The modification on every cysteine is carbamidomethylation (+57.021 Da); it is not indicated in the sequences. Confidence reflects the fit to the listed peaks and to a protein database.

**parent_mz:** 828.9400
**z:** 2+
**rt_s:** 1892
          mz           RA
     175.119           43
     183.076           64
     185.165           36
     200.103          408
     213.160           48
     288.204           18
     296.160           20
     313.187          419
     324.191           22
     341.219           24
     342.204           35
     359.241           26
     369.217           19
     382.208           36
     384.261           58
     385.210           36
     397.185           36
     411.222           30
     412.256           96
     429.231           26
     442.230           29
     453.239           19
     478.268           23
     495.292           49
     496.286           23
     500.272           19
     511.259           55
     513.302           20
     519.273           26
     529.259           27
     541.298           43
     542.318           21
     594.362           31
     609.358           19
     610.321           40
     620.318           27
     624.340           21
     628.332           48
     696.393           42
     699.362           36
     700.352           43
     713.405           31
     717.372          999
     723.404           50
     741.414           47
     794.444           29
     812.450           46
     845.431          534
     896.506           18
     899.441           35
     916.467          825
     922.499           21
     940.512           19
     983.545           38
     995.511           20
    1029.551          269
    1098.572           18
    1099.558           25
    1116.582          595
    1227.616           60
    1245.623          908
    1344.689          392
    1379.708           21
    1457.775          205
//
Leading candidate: AQLVESLAQPTCALR - almost certain
PTMs: only the fixed ones
Elemental formula: C70H121N21O23S
Intensity explained: 91%
Protein: Uncharacterized protein (FEAC_13850, A0A0D8FUC5)
Position in protein: 207-221
Taxon: Ferrimicrobium acidiphilum
Observed mass: 1655.865 Da
Explained peaks: 175.119 is y1, 183.076 is b2-NH3, 185.165 is int. LV-CO, 200.103 is b2, 213.160 is int. LV, 288.204 is y2, 296.160 is b3-NH3, 313.187 is b3, 324.191 is int. LVE-H2O, 341.219 is int. QLV, 342.204 is int. LVE, 359.241 is y3, 384.261 is a4, 412.256 is b4, 429.231 is int. LVES, 513.302 is a5, 519.273 is y4, 541.298 is b5, 610.321 is b6-H2O, 620.318 is y5, 628.332 is b6, 699.362 is y6-H2O, 700.352 is y6-NH3, 717.372 is y6, 723.404 is b7-H2O, 741.414 is b7, 794.444 is b8-H2O, 812.450 is b8, 845.431 is y7, 899.441 is y8-NH3, 916.467 is y8, 922.499 is b9-H2O, 940.512 is b9, 1029.551 is y9, 1098.572 is y10-H2O, 1099.558 is y10-NH3, 1116.582 is y10, 1227.616 is y11-H2O, 1245.623 is y11, 1344.689 is y12, 1457.775 is y13

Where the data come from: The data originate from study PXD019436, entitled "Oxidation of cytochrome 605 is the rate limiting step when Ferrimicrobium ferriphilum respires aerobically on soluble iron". Source organism: Ferrimicrobium acidiphilum DSM 19497. Recorded for this sample: strain: DSM 19497; material: cells. Digestion protease: trypsin. Spectra were acquired by HCD fragmentation; the instrument was Orbitrap Fusion.